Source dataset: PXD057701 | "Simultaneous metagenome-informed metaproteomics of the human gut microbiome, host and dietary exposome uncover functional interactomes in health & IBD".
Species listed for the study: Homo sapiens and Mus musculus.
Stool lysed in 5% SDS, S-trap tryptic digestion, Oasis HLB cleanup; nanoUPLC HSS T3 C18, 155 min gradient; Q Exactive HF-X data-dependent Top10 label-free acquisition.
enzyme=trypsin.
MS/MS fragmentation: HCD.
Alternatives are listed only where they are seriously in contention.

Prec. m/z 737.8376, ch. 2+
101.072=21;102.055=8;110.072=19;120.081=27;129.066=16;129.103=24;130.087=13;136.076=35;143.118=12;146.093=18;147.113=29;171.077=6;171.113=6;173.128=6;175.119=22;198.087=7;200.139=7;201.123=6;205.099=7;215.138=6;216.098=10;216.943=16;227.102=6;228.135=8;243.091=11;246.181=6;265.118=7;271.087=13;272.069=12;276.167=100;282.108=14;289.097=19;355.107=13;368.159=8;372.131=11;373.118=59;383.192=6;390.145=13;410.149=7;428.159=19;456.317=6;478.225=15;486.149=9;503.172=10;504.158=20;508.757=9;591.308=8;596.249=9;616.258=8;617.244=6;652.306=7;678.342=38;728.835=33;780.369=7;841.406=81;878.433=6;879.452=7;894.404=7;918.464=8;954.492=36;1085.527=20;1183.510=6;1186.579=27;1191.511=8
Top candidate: QC[+57.0215]TMIYSISDTR
Estimated confidence: 99%
Also possible: nothing close
Calculated mass: 1473.6592 Da
Mass error: +1.0 ppm
Backbone bonds with an ion: 9 of 11
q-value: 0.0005
Protein: Complement C5 (C5, P06684)
Position in protein: 1508-1519
Species: Mus musculus
Observed mass: 1473.661 Da
Order taken from the database: Q1-C2, S9-D10
Identified fragments: [(101.072, "a1"), (136.076, "immonium Y"), (173.128, "SI-CO internal"), (175.119, "y1"), (201.123, "SI internal"), (271.087, "b2-H2O"), (272.069, "b2-NH3"), (276.167, "y2"), (289.097, "b2"), (372.131, "b3-H2O"), (373.118, "b3-NH3"), (390.145, "b3"), (478.225, "y4"), (503.172, "b4-H2O"), (504.158, "b4-NH3"), (591.308, "y5"), (616.258, "b5-H2O"), (617.244, "b5-NH3"), (678.342, "y6"), (728.835, "prec-H2O^2+"), (841.406, "y7"), (954.492, "y8"), (1085.527, "y9"), (1186.579, "y10")]